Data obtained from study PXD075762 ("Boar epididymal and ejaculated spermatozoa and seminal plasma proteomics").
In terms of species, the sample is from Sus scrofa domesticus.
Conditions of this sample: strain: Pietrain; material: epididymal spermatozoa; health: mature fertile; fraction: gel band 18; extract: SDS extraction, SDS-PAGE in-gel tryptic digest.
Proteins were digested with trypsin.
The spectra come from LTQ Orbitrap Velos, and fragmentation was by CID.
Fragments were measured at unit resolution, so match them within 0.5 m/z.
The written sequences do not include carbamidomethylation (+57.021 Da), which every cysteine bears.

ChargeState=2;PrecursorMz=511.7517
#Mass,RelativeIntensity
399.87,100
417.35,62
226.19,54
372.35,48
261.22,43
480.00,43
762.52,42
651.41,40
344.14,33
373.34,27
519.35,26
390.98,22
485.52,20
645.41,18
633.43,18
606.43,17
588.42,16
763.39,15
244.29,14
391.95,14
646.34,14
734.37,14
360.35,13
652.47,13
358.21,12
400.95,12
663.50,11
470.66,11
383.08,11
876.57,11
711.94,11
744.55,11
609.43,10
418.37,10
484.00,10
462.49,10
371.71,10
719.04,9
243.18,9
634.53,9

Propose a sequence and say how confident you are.
- [Gln->pyro-Glu]-QLFM[Oxidation]SGVNK 99%

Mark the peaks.
261.22 y2 +NK, 360.35 y3 +V, 417.35 y4 +G, 651.41 y6 +M[Oxidation]S, 399.87 y7++ +F, 372.35 b3 +[Gln->pyro-Glu]-QLF, 519.35 b4 +M[Oxidation], 606.43 b5 +S, 663.50 b6 +G, 762.52 b7 +V, 876.57 b8 +N, 243.18 y2-H2O, 244.29 y2-NH3, 633.43 y6-H2O, 588.42 b5-H2O, 645.41 b6-H2O, 744.55 b7-H2O, 418.37 y4 M+1, 634.53 y6-H2O M+1, 652.47 y6 M+1, 763.39 b7 M+1

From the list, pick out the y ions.
y2, y3, y4, y6 and y7.

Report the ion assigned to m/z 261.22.
Ion y2 is the peak at m/z 261.22: the last 2 residues (NK), charge 1+.

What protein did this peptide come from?
ADP/ATP translocase (SLC25A31, F1RRA6), residues 113 to 121 (not unique: other genes encoding it, 1).